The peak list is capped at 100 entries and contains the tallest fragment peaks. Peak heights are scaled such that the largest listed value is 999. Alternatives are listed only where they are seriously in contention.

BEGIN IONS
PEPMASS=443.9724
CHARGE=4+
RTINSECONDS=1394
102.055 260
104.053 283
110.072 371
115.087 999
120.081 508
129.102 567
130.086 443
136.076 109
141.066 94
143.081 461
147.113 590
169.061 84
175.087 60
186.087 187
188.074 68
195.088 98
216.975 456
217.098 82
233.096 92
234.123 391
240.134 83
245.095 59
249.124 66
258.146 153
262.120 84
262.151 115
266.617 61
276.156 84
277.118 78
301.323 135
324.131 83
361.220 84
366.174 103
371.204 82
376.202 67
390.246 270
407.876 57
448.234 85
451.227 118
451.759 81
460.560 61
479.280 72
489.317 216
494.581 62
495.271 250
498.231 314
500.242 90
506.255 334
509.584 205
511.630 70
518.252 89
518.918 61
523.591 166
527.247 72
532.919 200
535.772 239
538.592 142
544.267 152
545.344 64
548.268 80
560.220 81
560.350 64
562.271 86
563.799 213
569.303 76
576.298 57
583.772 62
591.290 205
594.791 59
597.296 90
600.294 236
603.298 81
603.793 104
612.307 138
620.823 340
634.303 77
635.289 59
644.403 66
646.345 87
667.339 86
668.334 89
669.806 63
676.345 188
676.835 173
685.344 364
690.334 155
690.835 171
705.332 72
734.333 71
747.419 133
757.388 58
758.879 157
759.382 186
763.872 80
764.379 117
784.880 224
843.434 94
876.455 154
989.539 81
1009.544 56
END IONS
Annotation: 147.113 = y1 +K | 276.156 = y2 +E | 448.234 = y4 +TA | 576.298 = y6 +GA | 451.759 = y9²⁺ +GRL | 989.539 = y10 +S | 495.271 = y10²⁺ | 563.799 = y11²⁺ +H | 376.202 = y11³⁺ | 620.823 = y12²⁺ +N | 685.344 = y13²⁺ +E | 758.879 = y14²⁺ +F | 506.255 = y14³⁺ | 544.267 = y15³⁺ +N | 143.081 = b2 +AA | 129.102 = y1-H2O | 130.086 = y1-NH3 | 258.146 = y2-H2O | 612.307 = y12-NH3²⁺ | 676.345 = y13-H2O²⁺ | 676.835 = y13-NH3²⁺ | 705.332 = b14-NH3²⁺ | 115.087 = a2 | 102.055 = E immonium | 110.072 = H immonium | 120.081 = F immonium | 759.382 = y14²⁺ iso1
Proposed peptide: AANFENHSGRLGATAEK
Confidence: confident
Other contenders: none
PTMs: none
Precursor mass error: +0.2 ppm
Intensity explained: 46%
Cleavages seen: 11 of 16
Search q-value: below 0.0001
Protein: Vinculin (Vcl, Q64727)
Location: 630-646
Organism: Mus musculus
Measured neutral mass: 1771.860 Da
Order taken from the database: G9-L11, G12-A13, T14-A15

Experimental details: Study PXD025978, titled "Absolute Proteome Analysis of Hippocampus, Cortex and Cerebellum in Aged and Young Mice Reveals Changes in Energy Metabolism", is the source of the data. Species of origin: Mus musculus. Experimental condition: strain: C57BL/10J; extract: SDS lysate, MED FASP LysC and trypsin digest. The peptides result from digestion with trypsin. Spectra were recorded on Q Exactive HF using HCD fragmentation.